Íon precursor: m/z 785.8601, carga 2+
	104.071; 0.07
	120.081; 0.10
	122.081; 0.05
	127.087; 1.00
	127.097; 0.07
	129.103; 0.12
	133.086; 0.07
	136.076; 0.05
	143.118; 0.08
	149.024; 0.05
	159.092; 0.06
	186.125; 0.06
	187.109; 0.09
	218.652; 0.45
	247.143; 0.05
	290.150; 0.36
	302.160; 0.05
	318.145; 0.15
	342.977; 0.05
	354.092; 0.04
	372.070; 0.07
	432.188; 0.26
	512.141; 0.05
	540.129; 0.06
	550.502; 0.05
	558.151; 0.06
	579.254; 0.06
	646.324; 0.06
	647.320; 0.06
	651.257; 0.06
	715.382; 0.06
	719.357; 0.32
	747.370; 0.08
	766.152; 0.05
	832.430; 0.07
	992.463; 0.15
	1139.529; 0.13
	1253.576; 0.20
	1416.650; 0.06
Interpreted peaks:
y6 719.36
y7 +L 832.43
y8 +C(cam) 992.46
y9 +F 1139.53
y10 +N 1253.58
y11 +Y 1416.65
b2 +(cam)-PY 318.15
b3 +N 432.19
b4 +F 579.25
a1 127.09
a2 290.15
immonium F 120.08
immonium Y 136.08
Suggested sequence: (cam)-PYNFC(cam)LPSLSC(cam)R, likely, 80%
Observed mass: 1569.706 Da

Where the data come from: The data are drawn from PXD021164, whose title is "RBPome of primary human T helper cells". Sample: Homo sapiens. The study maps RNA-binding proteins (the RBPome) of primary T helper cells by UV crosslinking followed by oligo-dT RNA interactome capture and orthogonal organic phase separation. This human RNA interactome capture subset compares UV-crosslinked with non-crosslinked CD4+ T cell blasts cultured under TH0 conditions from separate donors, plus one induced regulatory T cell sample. Recorded for this sample: material: CD4+ T helper cells (TH0 culture); treatment: no UV crosslinking; extract: oligo-dT RNA interactome capture eluate, RNase treated. Protein digestion was performed with trypsin. Instrument: Q Exactive HF; fragmentation: HCD.